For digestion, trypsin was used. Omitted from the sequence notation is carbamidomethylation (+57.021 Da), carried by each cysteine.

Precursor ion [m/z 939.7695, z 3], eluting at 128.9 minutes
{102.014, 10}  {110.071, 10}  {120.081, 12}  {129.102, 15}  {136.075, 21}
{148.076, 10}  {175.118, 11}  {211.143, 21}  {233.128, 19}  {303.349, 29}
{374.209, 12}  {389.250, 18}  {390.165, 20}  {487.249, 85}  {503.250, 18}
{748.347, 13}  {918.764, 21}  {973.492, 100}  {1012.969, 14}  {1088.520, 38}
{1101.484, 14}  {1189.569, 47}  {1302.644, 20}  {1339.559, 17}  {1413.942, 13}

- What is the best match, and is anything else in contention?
  LPYELNCSYM(+15.99)DILTDPKEDDTLR (prob. 0.99)

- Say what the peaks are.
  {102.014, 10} [none]  {110.071, 10} [none]  {120.081, 12} [none]  {129.102, 15} [none]  {136.075, 21} [immonium Y]
{148.076, 10} [none]  {175.118, 11} [y1]  {211.143, 21} [b2]  {233.128, 19} [none]  {303.349, 29} [none]
{374.209, 12} [b3]  {389.250, 18} [y3]  {390.165, 20} [int. PYE]  {487.249, 85} [y8++]  {503.250, 18} [b4]
{748.347, 13} [y6]  {918.764, 21} [none]  {973.492, 100} [y8]  {1012.969, 14} [none]  {1088.520, 38} [y9]
{1101.484, 14} [y18++]  {1189.569, 47} [y10]  {1302.644, 20} [y11]  {1339.559, 17} [none]  {1413.942, 13} [none]

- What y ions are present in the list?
  y1, y3, y6, y8, y9, y10, y11 and y18.

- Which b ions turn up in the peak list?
  b2, b3 and b4.

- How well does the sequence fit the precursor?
  m/z calculated: 939.7701. Resulting error: -0.6 ppm.